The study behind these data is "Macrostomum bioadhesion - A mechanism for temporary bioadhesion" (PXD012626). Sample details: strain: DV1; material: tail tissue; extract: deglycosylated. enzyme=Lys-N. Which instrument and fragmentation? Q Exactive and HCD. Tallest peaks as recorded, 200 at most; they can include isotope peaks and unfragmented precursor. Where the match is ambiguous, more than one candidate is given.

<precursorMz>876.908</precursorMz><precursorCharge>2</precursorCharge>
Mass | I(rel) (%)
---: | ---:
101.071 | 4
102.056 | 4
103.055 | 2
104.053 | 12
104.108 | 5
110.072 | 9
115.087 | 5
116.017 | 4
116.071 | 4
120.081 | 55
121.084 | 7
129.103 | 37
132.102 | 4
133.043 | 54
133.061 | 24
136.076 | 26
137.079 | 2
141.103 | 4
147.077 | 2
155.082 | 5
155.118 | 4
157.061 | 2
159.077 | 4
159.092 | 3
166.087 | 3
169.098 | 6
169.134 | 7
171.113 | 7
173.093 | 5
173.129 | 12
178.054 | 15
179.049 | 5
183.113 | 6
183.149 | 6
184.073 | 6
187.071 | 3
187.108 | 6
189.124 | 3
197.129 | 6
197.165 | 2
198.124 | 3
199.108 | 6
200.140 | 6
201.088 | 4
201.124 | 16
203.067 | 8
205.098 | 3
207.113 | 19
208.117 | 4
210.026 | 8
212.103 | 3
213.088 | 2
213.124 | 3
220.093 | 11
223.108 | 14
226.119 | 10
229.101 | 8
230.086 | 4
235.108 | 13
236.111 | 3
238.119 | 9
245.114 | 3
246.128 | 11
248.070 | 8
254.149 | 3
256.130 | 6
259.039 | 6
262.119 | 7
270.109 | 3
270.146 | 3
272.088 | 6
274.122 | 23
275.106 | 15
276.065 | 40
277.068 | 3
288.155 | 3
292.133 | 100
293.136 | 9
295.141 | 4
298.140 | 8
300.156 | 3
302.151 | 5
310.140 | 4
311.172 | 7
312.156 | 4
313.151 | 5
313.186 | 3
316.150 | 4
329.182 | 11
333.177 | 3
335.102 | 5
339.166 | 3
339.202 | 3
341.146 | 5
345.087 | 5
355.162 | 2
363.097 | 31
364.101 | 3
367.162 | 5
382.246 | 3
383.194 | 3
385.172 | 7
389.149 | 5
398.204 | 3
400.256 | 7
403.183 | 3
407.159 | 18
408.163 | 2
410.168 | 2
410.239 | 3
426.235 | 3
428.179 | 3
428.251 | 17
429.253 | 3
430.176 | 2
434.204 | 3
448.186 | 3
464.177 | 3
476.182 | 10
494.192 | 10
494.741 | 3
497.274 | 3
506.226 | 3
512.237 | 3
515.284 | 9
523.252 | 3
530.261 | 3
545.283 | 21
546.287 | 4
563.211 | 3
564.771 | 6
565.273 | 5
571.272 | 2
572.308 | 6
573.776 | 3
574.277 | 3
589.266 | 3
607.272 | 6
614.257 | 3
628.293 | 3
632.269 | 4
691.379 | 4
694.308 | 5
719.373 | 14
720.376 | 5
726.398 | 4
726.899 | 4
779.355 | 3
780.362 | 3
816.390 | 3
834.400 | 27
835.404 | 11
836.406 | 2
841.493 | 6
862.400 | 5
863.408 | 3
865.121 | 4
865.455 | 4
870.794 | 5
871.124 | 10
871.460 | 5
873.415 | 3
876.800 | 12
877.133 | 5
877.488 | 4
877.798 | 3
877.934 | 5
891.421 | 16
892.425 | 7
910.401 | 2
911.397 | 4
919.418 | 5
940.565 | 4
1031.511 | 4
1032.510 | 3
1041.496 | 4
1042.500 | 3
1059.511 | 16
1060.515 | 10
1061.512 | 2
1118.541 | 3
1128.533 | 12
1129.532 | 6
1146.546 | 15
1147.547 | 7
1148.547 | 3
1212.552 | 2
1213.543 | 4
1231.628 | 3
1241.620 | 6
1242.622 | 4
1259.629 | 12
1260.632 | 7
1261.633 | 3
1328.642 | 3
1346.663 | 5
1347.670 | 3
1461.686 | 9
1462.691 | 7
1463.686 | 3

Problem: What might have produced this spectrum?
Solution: KAEVSGFDGPASLSDC(+57.02)L (secure, 99%)

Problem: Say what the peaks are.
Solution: y1 132.102, y2 292.133, y3 407.159, y4 494.192, y5 607.272, y6 694.308, y8 862.400, y9 919.418, b2 200.140, b3 329.182, b4 428.251, b5 515.284, b6 572.308, b7 719.373, b8 834.400, b9 891.421, b10^2+ 494.741, b11 1059.511, b11^2+ 530.261, b12 1146.546, b12^2+ 573.776, b13 1259.629, b14 1346.663, b15 1461.686, y2-H2O 274.122, y3-H2O 389.149, y4-H2O 476.182, y5-H2O 589.266, b2-NH3 183.113, b3-H2O 311.172, b3-NH3 312.156, b4-H2O 410.239, b5-H2O 497.274, b8-H2O 816.390, b9-H2O 873.415, b11-H2O 1041.496, b12-H2O 1128.533, b12-H2O^2+ 564.771, b13-H2O 1241.620, b14-H2O 1328.642, a4 400.256, a7 691.379, a11 1031.511, a13 1231.628, internal GPA 226.119, internal PAS-H2O 238.119, internal PAS 256.130, internal DGP 270.109, internal SLS-H2O 270.146, internal SLS 288.155, internal EVS-H2O 298.140, internal AEV 300.156, internal GPAS 313.151, internal EVS 316.150, internal DGPA 341.146, internal SDC(+57.02)-H2O 345.087, internal SDC(+57.02) 363.097, internal SLSD 403.183, internal PASLSD 571.272, Imm-E 102.056, Imm-F 120.081, Imm-C(cam) 133.043, Imm-F M+1 121.084, y2 M+1 293.136, internal SDC(+57.02) M+1 364.101, y3 M+1 408.163, b4 M+1 429.253, b12-H2O^2+ M+1 565.273, b12^2+ M+1 574.277, b7 M+1 720.376, b8 M+1 835.404, b8 M+2 836.406, y8 M+1 863.408, b9 M+1 892.425, a11 M+1 1032.510, b11-H2O M+1 1042.500, b11 M+1 1060.515, b11 M+2 1061.512, b12-H2O M+1 1129.532, b12 M+1 1147.547, b12 M+2 1148.547, b13-H2O M+1 1242.622, b13 M+1 1260.632, b13 M+2 1261.633, b14 M+1 1347.670, b15 M+1 1462.691, b15 M+2 1463.686

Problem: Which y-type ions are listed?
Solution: y1, y2, y3, y4, y5, y6, y8 and y9.

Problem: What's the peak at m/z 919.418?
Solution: That peak, m/z 919.418, is y9: the last 9 residues (GPASLSDCL), charge 1+.